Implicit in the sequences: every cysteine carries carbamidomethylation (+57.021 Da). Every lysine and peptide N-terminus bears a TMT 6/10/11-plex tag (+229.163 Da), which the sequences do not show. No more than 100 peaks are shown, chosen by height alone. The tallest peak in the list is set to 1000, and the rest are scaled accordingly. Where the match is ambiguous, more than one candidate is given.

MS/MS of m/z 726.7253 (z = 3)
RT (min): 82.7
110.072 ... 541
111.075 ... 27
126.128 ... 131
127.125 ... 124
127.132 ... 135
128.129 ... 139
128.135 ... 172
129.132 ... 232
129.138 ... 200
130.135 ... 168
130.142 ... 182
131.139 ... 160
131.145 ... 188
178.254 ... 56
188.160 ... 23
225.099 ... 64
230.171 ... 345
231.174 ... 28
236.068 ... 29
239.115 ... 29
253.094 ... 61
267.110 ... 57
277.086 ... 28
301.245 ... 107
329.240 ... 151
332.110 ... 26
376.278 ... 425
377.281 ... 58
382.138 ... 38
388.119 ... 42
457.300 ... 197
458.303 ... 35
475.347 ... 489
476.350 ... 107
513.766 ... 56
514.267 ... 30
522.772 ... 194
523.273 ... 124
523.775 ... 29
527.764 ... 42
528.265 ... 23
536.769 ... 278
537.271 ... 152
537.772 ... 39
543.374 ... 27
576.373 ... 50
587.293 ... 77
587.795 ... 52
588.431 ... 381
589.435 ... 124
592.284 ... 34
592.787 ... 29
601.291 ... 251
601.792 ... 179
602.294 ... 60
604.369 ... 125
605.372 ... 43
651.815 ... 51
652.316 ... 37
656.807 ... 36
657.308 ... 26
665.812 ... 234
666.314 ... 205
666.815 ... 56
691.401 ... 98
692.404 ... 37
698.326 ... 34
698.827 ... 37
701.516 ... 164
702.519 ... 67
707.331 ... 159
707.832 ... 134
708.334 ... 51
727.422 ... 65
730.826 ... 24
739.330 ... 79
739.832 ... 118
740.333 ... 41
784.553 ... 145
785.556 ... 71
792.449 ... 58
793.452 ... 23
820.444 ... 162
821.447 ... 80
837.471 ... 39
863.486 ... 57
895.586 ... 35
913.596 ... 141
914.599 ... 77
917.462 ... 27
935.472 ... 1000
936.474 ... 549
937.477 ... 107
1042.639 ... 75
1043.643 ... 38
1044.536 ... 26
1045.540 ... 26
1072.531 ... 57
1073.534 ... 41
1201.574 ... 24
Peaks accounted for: 376.278 (y1 +K); 475.347 (y2 +V); 588.431 (y3 +I); 701.516 (y4 +I); 329.240 (b1 +V); 457.300 (b2 +Q); 604.369 (b3 +F); 691.401 (b4 +S); 820.444 (b5 +E); 935.472 (b6 +D); 1072.531 (b7 +H); 536.769 (b7²⁺); 1201.574 (b8 +E); 601.291 (b8²⁺); 665.812 (b9²⁺ +E); 739.330 (b10²⁺ +M(ox)); 784.553 (y5-CH4SO); 913.596 (y6-CH4SO); 1042.639 (y7-CH4SO); 917.462 (b6-H2O); 527.764 (b7-H2O²⁺); 592.284 (b8-H2O²⁺); 656.807 (b9-H2O²⁺); 301.245 (a1); 576.373 (a3); 792.449 (a5); 1044.536 (a7); 225.099 (int DH-CO); 239.115 (int HE-CO); 253.094 (int DH); 267.110 (int HE); 277.086 (int EM(ox)); 332.110 (int SED); 382.138 (int EDH); 110.072 (immonium H); 230.171 (intact tag); 126.128 (reporter); 127.125 (reporter); 127.132 (reporter); 128.129 (reporter); 128.135 (reporter); 129.132 (reporter); 129.138 (reporter); 130.135 (reporter); 130.142 (reporter); 131.139 (reporter); 131.145 (reporter); 111.075 (immonium H iso1); 231.174 (intact tag iso1); 377.281 (y1 iso1); 458.303 (b2 iso1); 476.350 (y2 iso1); 528.265 (b7-H2O²⁺ iso1); 537.271 (b7²⁺ iso1); 537.772 (b7²⁺ iso2); 589.435 (y3 iso1); 592.787 (b8-H2O²⁺ iso1); 601.792 (b8²⁺ iso1); 602.294 (b8²⁺ iso2); 605.372 (b3 iso1); 657.308 (b9-H2O²⁺ iso1); 666.314 (b9²⁺ iso1); 666.815 (b9²⁺ iso2); 692.404 (b4 iso1); 702.519 (y4 iso1); 739.832 (b10²⁺ iso1); 740.333 (b10²⁺ iso2); 785.556 (y5-CH4SO iso1); 793.452 (a5 iso1); 821.447 (b5 iso1); 914.599 (y6-CH4SO iso1); 936.474 (b6 iso1); 937.477 (b6 iso2); 1043.643 (y7-CH4SO iso1); 1045.540 (a7 iso1); 1073.534 (b7 iso1)
Peptide: VQFSEDHEEM(ox)IIVK (very strong, 99%)
Mods: oxidation on M10
Calculated mass: 2177.1444 Da
Share of listed intensity explained: 88%
Bonds covered: 13 of 13
Protein: GTP cyclohydrolase 1 (folE, B8FYT0)
Organism: Desulfitobacterium hafniense
Order taken from the database: none

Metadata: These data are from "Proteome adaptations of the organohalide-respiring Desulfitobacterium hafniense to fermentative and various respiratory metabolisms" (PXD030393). Source species: Desulfitobacterium hafniense DCB-2. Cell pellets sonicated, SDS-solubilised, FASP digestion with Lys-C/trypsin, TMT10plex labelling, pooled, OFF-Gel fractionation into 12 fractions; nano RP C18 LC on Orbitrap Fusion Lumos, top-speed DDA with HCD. Experimental condition: strain: DCB-2; material: cells; extract: OFF-Gel peptide fraction; fraction: 02. Cleavage enzyme: trypsin. Acquisition: HCD on Orbitrap Fusion Lumos.